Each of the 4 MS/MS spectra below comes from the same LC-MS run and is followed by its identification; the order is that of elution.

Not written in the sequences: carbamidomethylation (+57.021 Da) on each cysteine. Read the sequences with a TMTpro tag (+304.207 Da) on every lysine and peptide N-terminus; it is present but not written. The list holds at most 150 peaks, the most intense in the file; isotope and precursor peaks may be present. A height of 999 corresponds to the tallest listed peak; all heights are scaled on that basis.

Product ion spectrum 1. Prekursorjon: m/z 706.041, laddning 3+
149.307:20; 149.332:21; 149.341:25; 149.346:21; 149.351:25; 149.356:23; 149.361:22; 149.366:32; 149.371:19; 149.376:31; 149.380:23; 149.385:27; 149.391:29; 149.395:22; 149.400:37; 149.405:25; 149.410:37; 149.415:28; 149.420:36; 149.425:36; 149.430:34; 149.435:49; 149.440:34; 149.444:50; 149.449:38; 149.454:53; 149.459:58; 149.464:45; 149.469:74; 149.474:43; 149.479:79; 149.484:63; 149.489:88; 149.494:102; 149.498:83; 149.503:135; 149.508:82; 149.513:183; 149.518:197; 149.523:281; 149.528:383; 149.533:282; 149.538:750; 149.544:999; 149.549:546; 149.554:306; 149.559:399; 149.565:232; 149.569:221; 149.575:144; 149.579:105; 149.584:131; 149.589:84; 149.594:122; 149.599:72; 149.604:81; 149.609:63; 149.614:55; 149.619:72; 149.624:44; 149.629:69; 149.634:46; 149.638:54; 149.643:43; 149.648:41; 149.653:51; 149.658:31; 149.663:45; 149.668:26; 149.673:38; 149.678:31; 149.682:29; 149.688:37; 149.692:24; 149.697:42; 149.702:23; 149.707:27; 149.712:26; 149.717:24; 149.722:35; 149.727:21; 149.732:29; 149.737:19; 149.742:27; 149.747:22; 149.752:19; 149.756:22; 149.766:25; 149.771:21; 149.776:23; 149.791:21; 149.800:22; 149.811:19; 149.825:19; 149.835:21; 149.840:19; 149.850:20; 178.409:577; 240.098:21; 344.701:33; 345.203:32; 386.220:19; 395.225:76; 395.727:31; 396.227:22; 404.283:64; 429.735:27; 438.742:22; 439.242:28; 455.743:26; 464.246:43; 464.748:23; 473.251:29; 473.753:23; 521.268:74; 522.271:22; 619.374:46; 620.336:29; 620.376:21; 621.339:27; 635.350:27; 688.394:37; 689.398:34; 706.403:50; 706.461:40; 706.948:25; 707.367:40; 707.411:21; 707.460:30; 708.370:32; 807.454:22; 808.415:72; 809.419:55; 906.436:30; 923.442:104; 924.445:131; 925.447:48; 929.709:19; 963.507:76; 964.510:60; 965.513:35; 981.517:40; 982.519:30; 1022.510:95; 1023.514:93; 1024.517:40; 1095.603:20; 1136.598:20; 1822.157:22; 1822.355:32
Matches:
- VSQSTSSLVDTSVSATSR: 0.90
Elemental formula: C80[13C]7H151N23[15N]2O35
Theoretical neutral mass: 2115.0980 Da
Intensity explained: 9%
Residues whose order the peaks leave open: S2-Q3, S4-T5, T11-S12, S14-R18
Fragment annotation: y9 at 923.442 | y10 at 1022.510 | y10 13C at 1023.514 | b7-H2O at 963.507 | y5 at 521.268 | y8 at 808.415 | b1 at 404.283 | b7-H2O 13C at 964.510 | y8 13C at 809.419 | b3 at 619.374 | y10 13C2 at 1024.517 | b7 at 981.517 | b4-H2O at 688.394 | b7-H2O 13C2 at 965.513 | b4-H2O 13C at 689.398 | b7 13C at 982.519 | y6 at 620.336 | y5 13C at 522.271 | b5 at 807.454 | b3 13C at 620.376

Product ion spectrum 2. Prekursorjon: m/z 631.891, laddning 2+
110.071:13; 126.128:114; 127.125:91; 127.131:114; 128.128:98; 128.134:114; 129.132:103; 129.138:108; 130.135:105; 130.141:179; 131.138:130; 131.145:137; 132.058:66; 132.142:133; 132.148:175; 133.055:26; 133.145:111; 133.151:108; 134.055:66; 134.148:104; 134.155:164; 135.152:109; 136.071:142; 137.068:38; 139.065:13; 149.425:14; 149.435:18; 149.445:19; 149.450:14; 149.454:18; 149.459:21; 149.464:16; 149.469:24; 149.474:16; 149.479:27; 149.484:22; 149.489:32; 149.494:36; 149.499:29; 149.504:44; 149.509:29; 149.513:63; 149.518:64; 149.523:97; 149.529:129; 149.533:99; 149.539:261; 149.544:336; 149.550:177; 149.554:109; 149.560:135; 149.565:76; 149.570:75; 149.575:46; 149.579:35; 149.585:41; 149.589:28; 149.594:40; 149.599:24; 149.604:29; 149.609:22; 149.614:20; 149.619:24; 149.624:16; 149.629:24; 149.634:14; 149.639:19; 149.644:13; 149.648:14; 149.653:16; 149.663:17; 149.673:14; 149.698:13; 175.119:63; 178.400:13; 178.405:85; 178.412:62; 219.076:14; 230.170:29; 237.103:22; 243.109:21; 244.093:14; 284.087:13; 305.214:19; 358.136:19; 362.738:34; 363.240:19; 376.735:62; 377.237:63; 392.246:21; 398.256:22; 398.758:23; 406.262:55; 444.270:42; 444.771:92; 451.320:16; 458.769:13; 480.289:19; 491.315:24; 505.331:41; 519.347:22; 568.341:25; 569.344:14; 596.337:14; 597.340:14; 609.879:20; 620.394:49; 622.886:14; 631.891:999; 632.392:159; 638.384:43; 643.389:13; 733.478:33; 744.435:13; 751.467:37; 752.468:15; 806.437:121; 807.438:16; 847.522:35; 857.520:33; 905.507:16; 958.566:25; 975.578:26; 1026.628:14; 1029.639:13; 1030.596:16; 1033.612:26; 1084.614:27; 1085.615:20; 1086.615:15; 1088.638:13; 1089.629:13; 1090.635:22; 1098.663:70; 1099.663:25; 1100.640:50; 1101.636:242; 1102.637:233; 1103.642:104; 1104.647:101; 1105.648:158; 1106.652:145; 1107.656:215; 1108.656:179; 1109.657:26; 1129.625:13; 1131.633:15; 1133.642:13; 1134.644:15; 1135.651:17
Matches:
- TLTLNQLR: 0.85
Elemental formula: C49[13C]7H100N14[15N]2O16
Theoretical neutral mass: 1261.7679 Da
Intensity explained: 39%
Peptide ends: one end was not made by the enzyme
Residues whose order the peaks leave open: none
Fragment annotation: precursor 2+ at 631.891 | reporter ion at 130.141 | reporter ion at 132.148 | reporter ion at 134.155 | precursor 2+ 13C at 632.392 | reporter ion at 131.145 | reporter ion at 132.142 | reporter ion at 131.138 | reporter ion at 128.134 | reporter ion at 127.131 | reporter ion at 126.128 | reporter ion at 133.145 | reporter ion at 135.152 | reporter ion at 129.138 | reporter ion at 133.151 | reporter ion at 130.135 | reporter ion at 134.148 | reporter ion at 129.132 | reporter ion at 128.128 | reporter ion at 127.125 | y1 at 175.119 | b1 at 406.262 | b3 at 620.394 | b5 at 847.522 | y7 at 857.520 | b4 at 733.478 | b6 at 975.578 | b2 at 519.347 | tag ion at 305.214 | precursor-H2O 2+ at 622.886 | y6 at 744.435 | y5 at 643.389

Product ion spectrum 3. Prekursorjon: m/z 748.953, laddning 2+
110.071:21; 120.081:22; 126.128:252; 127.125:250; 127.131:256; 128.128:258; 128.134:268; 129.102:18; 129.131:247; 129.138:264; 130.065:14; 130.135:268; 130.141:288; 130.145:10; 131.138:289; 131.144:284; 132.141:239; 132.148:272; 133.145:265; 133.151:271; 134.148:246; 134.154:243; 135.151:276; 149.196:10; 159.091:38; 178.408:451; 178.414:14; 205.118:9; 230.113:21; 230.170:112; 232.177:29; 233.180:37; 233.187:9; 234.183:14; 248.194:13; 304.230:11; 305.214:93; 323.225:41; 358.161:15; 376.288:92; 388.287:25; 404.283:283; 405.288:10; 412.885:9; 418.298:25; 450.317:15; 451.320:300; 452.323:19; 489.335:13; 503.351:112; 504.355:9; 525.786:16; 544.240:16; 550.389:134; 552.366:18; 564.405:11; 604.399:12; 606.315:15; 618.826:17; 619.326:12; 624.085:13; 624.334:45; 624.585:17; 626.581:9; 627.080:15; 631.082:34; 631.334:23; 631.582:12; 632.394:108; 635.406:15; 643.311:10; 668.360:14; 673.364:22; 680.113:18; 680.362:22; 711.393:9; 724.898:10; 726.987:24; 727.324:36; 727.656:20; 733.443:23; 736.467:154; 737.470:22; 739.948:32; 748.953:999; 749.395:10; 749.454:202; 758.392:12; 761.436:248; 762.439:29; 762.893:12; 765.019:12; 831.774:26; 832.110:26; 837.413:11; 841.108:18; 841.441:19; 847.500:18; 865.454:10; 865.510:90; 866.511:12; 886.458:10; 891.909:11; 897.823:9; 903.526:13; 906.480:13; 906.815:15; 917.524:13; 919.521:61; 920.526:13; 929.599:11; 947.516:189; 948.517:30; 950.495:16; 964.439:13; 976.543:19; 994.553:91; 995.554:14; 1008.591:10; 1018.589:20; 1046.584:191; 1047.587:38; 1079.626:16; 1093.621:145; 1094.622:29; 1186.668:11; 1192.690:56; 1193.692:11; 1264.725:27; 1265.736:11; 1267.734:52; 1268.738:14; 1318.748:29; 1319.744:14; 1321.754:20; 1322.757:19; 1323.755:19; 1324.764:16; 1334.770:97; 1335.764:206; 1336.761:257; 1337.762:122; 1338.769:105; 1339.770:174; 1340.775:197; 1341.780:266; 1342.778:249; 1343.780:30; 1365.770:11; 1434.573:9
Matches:
- VVEEWVK: 0.99
Elemental formula: C58[13C]14H115N11[15N]4O18
Theoretical neutral mass: 1495.8896 Da
Intensity explained: 70%
Peptide ends: one end was not made by the enzyme
Residues whose order the peaks leave open: none
Fragment annotation: precursor 2+ at 748.953 | y1 at 451.320 | reporter ion at 131.138 | reporter ion at 130.141 | reporter ion at 131.144 | b1 at 404.283 | reporter ion at 135.151 | reporter ion at 132.148 | reporter ion at 133.151 | reporter ion at 130.135 | reporter ion at 128.134 | reporter ion at 133.145 | reporter ion at 129.138 | reporter ion at 128.128 | reporter ion at 127.131 | reporter ion at 126.128 | reporter ion at 127.125 | b4 at 761.436 | reporter ion at 129.131 | reporter ion at 134.148 | reporter ion at 134.154 | reporter ion at 132.141 | precursor 2+ 13C at 749.454 | b6 at 1046.584 | b5 at 947.516 | y3 at 736.467 | y6 at 1093.621 | y2 at 550.389 | b2 at 503.351 | b3 at 632.394 | tag ion at 305.214 | a1 at 376.288 | y5 at 994.553 | y4 at 865.510 | a5 at 919.521 | b6 13C at 1047.587 | immonium W at 159.091 | precursor-H2O 2+ at 739.948 | b5 13C at 948.517 | y6 13C at 1094.622 | b4 13C at 762.439 | a4 at 733.443 | y3 13C at 737.470 | a6 at 1018.589 | y1 13C at 452.323 | y5-H2O at 976.543 | y4-H2O at 847.500 | int VEEW at 544.240 | int VEE at 358.161 | y5 13C at 995.554 | a5 13C at 920.526 | a3 at 604.399 | y4 13C at 866.511 | b1 13C at 405.288 | reporter ion at 130.145 | b2 13C at 504.355

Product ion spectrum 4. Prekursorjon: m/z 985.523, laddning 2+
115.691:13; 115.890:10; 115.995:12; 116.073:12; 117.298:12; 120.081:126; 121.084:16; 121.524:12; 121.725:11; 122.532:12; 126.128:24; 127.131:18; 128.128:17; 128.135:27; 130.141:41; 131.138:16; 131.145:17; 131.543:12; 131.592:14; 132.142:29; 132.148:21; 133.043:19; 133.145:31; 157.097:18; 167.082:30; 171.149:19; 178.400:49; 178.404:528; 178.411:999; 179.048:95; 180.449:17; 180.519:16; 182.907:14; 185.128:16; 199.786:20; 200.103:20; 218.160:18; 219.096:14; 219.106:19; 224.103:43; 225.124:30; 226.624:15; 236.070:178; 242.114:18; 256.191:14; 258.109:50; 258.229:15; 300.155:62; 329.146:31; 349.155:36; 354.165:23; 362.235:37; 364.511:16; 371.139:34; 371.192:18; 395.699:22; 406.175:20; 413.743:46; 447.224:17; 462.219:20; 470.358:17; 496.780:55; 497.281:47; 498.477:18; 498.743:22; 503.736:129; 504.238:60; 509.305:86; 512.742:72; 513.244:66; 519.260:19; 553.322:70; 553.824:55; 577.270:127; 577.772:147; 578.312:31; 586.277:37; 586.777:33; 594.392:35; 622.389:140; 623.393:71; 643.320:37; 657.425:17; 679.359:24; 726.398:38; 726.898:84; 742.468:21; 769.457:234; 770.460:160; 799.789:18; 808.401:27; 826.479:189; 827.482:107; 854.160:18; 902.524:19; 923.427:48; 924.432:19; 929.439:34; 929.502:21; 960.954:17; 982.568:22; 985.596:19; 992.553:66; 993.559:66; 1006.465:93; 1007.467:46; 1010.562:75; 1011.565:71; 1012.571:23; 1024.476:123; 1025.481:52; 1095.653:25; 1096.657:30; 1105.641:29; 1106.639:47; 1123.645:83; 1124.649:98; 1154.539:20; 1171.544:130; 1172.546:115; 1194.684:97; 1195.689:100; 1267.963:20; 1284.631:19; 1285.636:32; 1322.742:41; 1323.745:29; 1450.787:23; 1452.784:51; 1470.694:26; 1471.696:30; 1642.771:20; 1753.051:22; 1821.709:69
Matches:
- GFLFGPSLAQELGLGC: 0.99
Elemental formula: C84[13C]7H141N19[15N]2O25S
Theoretical neutral mass: 1969.0304 Da
Intensity explained: 38%
Peptide ends: one end was not made by the enzyme
Residues whose order the peaks leave open: P6-S7
Fragment annotation: b4 at 769.457 | b5 at 826.479 | y2 at 236.070 | b4 13C at 770.460 | b3 at 622.389 | immonium F at 120.081 | b5 13C at 827.482 | b9 13C at 1195.689 | b8 13C at 1124.649 | b9 at 1194.684 | y1 at 179.048 | b2 at 509.305 | b8 at 1123.645 | b7 at 1010.562 | b7 13C at 1011.565 | b3 13C at 623.393 | b7-H2O at 992.553 | b7-H2O 13C at 993.559 | int ELG at 300.155 | int GPS-H2O at 224.103 | reporter ion at 130.141 | b10 at 1322.742 | b1 at 362.235 | y3 at 349.155 | a3 at 594.392 | reporter ion at 133.145 | int AQE at 329.146 | a8 13C at 1096.657 | b8-H2O at 1105.641 | reporter ion at 132.142 | b10 13C at 1323.745 | reporter ion at 128.135 | a8 at 1095.653 | reporter ion at 126.128 | b7 13C2 at 1012.571 | a7 at 982.568 | reporter ion at 132.148 | y4 at 406.175 | immonium C(cam) at 133.043 | y5 at 519.260 | int GPS at 242.114 | int QEL at 371.192 | reporter ion at 127.131 | reporter ion at 131.145 | reporter ion at 128.128 | reporter ion at 131.138 | immonium F 13C at 121.084

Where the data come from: Sample source (organism): Homo sapiens. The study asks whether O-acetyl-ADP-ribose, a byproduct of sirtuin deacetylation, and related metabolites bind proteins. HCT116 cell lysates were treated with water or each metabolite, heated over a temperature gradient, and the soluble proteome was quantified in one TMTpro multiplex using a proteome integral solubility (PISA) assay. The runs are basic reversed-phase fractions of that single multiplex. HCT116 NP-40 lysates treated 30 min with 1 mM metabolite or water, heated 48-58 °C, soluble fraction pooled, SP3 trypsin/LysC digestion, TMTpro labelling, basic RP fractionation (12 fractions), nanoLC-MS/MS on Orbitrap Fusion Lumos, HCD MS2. Sample details: strain: HCT116; material: cell lysate; extract: soluble fraction after 48-58 °C heat gradient; multiplexed treatments: water control, O-acetyl-ADP-ribose, ADP-ribose, nicotinamide, NAD, AMP (1 mM each). Proteolytic enzyme: trypsin. Mass spectrometer: Orbitrap Fusion Lumos. Fragmentation method: HCD.